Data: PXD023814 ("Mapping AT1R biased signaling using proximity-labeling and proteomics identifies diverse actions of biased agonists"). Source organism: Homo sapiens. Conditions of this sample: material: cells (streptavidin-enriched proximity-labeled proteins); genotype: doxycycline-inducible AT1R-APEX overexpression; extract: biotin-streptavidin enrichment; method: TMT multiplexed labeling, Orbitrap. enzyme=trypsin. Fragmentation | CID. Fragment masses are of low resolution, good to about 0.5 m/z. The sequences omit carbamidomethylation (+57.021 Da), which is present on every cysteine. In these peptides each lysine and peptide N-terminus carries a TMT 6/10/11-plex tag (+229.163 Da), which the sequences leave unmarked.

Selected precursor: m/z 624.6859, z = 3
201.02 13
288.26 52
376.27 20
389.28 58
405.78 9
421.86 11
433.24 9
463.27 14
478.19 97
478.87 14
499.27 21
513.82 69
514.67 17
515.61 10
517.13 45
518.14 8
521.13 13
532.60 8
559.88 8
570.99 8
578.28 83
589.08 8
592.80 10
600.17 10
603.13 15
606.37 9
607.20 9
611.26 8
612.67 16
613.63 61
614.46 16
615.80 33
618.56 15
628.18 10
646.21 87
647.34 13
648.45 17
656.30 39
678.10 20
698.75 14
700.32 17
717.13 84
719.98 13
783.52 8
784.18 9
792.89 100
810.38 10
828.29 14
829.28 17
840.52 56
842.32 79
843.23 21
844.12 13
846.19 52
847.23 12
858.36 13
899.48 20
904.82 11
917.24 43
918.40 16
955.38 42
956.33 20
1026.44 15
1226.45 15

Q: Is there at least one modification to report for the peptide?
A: No reportable modification.

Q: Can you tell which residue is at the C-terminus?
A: Arginine, written R.

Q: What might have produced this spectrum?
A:
#1 ALLEWLAEAEQTLR: 99%

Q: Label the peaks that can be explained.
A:
y2: 288.26
y3: 389.28
a3 or y4-H2O: 499.27
b7^2: 513.82
y4: 517.13
y4 13C: 518.14
b8^2: 578.28
b9^2: 613.63
parent-H2O^3: 618.56
y5-H2O or a4: 628.18
y5: 646.21
y5 13C: 647.34
b4: 656.30
b10^2: 678.10
y6: 717.13
b12^2: 792.89
b13-H2O^2: 840.52
b5: 842.32
b5 13C: 843.23
y7: 846.19
y7 13C: 847.23
y8: 917.24
y8 13C: 918.40
b6: 955.38
b6 13C: 956.33
b7: 1026.44
b9: 1226.45